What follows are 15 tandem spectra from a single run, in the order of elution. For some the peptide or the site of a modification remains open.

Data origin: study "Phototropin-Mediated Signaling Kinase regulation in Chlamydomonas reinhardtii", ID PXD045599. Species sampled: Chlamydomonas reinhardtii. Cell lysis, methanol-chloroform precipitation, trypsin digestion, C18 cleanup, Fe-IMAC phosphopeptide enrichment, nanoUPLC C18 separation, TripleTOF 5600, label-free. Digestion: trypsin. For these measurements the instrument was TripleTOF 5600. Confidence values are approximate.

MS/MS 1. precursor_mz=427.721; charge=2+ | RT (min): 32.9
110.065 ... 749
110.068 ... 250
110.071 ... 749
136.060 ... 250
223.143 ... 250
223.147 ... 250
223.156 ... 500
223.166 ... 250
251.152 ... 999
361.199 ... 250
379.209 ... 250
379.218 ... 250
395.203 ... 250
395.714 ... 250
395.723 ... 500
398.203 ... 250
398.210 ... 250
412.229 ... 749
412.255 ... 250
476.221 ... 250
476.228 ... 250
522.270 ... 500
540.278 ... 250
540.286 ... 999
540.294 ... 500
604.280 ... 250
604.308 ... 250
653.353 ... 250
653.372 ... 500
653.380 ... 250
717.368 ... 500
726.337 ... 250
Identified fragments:
ion	m/z
y(4)	476.228
y(5) +Q	604.280
y(6) +I	717.368
b(2) +HI	251.152
b(3) +Q	379.209
y(4)-CH4SO	412.229
y(5)-CH4SO	540.286
y(6)-CH4SO	653.372
b(3)-H2O	361.199
a(2)	223.156
prec-CH4SO 2+	395.723
immonium H	110.071
Best match: HIQPGM[+15.9949]R
Posterior probability: 0.50
Runners-up: none found
Measured neutral mass: 853.427 Da

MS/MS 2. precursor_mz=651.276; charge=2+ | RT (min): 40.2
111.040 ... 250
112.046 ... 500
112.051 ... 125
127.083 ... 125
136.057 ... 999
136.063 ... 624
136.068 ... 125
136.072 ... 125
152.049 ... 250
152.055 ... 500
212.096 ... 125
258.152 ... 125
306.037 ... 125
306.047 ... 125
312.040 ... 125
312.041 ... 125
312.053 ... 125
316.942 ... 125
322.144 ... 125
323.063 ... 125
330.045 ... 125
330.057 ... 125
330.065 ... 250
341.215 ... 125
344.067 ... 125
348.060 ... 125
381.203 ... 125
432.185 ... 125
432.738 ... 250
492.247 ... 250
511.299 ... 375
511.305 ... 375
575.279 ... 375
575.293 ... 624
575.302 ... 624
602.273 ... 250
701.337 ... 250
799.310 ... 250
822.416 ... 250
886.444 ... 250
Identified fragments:
ion	m/z
y(5)	575.293
y(7) +GS[+79.9663]	799.310
b(5)	432.185
y(5)-CH4SO	511.299
y(7)-H3PO4	701.337
y(11)-H3PO4 2+	492.247
prec-H3PO4 2+	602.273
Best match: YGPGGAGS[+79.9663]PGVM[+15.9949]R
Posterior probability: 0.65
Runners-up: none found
Measured neutral mass: 1300.537 Da

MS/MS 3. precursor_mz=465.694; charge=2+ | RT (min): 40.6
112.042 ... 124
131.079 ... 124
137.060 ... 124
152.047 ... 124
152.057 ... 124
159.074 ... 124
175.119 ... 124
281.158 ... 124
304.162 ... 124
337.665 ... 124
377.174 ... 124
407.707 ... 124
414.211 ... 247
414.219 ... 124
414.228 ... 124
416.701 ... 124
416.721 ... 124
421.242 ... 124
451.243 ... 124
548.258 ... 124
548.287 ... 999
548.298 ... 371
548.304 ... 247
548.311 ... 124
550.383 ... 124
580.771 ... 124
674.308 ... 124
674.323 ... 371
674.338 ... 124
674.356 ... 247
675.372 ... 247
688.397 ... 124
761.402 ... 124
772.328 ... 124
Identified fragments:
ion	m/z
y(1) +R	175.119
y(2) +E	304.162
y(4) +PF	548.287
b(2) +AS	159.074
y(6)-H3PO4	674.323
y(6)-H3PO4 2+	337.665
a(2)	131.079
prec-H3PO4 2+	416.701
Best match: ASGS[+79.9663]PFER
Posterior probability: 0.70
Runners-up: none found
Measured neutral mass: 929.373 Da

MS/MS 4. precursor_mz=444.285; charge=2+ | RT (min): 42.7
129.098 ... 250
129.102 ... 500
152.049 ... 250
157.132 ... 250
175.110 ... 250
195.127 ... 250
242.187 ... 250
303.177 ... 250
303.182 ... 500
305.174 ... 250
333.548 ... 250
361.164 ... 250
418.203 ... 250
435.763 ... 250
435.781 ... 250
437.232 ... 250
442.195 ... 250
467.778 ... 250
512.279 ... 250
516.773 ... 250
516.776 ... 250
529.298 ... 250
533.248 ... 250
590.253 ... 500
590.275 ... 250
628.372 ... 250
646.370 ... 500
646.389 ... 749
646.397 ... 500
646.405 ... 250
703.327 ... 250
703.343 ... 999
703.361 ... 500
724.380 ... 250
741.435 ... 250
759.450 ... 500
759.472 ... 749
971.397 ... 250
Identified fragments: none
Best match: unassigned
Measured neutral mass: 886.555 Da

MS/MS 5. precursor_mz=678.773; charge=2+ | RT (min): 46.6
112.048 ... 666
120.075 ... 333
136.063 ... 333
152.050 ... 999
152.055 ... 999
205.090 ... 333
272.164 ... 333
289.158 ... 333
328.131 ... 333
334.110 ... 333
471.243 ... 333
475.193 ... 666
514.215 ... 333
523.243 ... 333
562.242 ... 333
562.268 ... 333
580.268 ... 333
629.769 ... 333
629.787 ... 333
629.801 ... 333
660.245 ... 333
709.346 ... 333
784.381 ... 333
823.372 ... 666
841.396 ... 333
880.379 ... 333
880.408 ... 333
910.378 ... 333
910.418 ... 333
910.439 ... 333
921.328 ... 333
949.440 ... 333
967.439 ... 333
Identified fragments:
ion	m/z
y(6)	660.245
y(9) +GGF	921.328
y(6)-H3PO4	562.268
y(9)-H3PO4	823.372
y(10)-H3PO4	910.418
y(11)-H3PO4	967.439
b(6)-H2O	475.193
b(11)-H2O	910.378
prec-H3PO4 2+	629.769
Best match: FGSGSGGFGSSS[+79.9663]SR
Posterior probability: 0.15
Runners-up: FGSGS[+79.9663]GGFGSSSSR 0.15; FGSGSGGFGSSSS[+79.9663]R 0.15; FGSGSGGFGSS[+79.9663]SSR 0.15
Measured neutral mass: 1355.531 Da

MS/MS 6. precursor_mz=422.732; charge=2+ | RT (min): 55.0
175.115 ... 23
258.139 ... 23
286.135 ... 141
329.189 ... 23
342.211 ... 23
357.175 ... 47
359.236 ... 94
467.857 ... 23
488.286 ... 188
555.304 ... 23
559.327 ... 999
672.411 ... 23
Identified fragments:
ion	m/z
y(3) +ALR	359.236
y(4) +E	488.286
y(5) +A	559.327
y(6) +L	672.411
b(3) +DGL	286.135
b(4) +A	357.175
y(3)-NH3	342.211
Best match: DGLAEALR
Posterior probability: 0.85
Runners-up: none found
Calculated monoisotopic mass: 843.4450 Da
Measured neutral mass: 843.449 Da

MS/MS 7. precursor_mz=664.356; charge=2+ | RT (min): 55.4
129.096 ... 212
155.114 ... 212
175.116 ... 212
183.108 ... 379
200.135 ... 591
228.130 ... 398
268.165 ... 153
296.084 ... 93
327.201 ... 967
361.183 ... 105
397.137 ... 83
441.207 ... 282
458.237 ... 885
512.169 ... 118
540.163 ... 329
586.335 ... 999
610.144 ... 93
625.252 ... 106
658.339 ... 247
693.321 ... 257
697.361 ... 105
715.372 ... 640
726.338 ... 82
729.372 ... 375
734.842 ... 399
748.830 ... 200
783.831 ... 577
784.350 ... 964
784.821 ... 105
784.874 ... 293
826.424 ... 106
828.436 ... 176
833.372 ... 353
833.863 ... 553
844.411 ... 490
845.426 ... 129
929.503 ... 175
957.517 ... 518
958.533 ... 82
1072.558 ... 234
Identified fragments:
ion	m/z
y(1) +R	175.116
y(7)	658.339
y(8) +A	729.372
b(9)	828.436
Best match: VDLATVAGTGPNGR
Posterior probability: 0.70
Runners-up: none found
Measured neutral mass: 1326.697 Da

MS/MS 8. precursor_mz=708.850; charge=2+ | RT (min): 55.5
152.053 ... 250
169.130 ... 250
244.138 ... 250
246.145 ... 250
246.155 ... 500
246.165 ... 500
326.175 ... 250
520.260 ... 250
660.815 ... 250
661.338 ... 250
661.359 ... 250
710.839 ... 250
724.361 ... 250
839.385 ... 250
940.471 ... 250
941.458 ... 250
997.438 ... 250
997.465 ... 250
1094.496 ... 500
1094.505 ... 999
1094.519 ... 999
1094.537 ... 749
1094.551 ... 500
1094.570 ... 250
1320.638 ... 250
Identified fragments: none
Best match: not identified
Measured neutral mass: 1415.685 Da

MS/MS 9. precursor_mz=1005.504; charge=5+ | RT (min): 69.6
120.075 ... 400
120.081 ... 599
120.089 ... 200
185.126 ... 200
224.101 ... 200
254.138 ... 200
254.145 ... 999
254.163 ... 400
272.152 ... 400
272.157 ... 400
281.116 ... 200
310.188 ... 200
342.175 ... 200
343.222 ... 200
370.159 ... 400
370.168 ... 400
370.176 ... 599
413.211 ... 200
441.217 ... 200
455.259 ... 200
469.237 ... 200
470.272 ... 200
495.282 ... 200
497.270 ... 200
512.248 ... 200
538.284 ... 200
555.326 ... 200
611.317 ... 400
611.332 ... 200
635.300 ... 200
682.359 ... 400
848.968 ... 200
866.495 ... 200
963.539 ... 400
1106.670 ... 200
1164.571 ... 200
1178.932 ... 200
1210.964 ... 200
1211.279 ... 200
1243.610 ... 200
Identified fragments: none
Best match: no confident match
Measured neutral mass: 5022.484 Da

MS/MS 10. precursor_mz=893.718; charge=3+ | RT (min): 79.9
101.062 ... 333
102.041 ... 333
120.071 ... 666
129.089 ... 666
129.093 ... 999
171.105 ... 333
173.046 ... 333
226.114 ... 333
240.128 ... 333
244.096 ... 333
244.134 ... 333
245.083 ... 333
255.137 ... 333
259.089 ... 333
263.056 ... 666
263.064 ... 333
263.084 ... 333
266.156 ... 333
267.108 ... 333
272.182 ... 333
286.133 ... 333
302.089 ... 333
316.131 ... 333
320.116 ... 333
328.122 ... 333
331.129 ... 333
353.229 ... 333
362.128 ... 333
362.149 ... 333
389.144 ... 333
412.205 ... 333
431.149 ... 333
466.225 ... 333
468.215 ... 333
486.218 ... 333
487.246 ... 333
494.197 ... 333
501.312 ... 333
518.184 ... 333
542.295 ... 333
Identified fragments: none
Best match: unidentified
Measured neutral mass: 2678.132 Da

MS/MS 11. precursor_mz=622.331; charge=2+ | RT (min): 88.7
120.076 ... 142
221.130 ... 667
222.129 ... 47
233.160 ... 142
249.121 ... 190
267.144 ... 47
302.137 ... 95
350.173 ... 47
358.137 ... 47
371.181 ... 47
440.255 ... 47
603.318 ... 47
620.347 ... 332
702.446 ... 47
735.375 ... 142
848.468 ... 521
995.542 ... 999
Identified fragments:
ion	m/z
y(5)	620.347
y(6) +D	735.375
y(7) +L	848.468
y(8) +F	995.542
b(2) +TF	249.121
y(5)-NH3	603.318
a(2)	221.130
Best match: TFFLDNFALR
Posterior probability: 0.90
Runners-up: none found
Calculated monoisotopic mass: 1242.6397 Da
Organism: Chlamydomonas reinhardtii
Measured neutral mass: 1242.647 Da

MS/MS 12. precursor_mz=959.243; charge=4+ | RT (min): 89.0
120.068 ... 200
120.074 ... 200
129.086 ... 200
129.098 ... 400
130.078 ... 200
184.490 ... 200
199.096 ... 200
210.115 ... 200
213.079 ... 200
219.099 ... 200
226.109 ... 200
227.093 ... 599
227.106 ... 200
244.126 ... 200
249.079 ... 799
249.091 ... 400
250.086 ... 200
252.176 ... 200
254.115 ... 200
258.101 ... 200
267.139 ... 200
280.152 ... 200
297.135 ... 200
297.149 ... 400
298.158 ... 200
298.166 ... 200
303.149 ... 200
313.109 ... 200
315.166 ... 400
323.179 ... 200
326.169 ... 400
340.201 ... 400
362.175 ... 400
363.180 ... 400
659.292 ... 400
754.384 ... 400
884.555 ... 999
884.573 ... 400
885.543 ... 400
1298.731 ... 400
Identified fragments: none
Best match: none found
Measured neutral mass: 3832.943 Da

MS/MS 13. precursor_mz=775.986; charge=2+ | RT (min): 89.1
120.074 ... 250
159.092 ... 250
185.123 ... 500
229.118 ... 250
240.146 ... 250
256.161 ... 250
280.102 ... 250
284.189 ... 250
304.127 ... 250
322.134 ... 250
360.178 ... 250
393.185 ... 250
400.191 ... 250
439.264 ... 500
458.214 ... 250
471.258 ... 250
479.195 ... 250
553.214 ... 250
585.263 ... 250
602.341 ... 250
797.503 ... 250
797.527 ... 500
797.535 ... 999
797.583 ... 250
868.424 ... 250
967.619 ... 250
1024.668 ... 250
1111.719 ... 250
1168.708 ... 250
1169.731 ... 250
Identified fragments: none
Best match: no peptide assigned
Measured neutral mass: 1549.957 Da

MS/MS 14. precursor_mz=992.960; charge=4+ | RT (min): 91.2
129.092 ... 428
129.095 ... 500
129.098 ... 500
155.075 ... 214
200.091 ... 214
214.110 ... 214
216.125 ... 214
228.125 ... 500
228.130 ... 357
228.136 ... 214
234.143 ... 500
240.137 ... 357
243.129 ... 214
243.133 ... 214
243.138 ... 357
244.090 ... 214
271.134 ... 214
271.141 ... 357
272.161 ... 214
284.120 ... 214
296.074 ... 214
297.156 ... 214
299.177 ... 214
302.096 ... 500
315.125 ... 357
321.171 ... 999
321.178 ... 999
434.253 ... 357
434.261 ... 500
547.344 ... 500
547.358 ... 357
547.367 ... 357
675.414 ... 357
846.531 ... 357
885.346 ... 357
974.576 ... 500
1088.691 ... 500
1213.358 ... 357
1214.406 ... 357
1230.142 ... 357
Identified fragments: none
Best match: not identified
Measured neutral mass: 3967.811 Da

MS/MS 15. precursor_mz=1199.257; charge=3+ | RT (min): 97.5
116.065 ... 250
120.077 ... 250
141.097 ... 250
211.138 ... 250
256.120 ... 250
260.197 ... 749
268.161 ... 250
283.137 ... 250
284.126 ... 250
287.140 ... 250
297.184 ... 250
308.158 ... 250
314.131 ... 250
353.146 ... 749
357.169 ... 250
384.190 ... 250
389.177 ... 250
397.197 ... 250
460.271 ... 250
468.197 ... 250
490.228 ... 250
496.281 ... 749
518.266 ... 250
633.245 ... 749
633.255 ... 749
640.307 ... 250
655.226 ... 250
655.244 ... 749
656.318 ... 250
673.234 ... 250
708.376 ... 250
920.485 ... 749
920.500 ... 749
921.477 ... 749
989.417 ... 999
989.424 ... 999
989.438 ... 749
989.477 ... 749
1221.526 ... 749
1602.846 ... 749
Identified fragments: none
Best match: unknown
Measured neutral mass: 3594.749 Da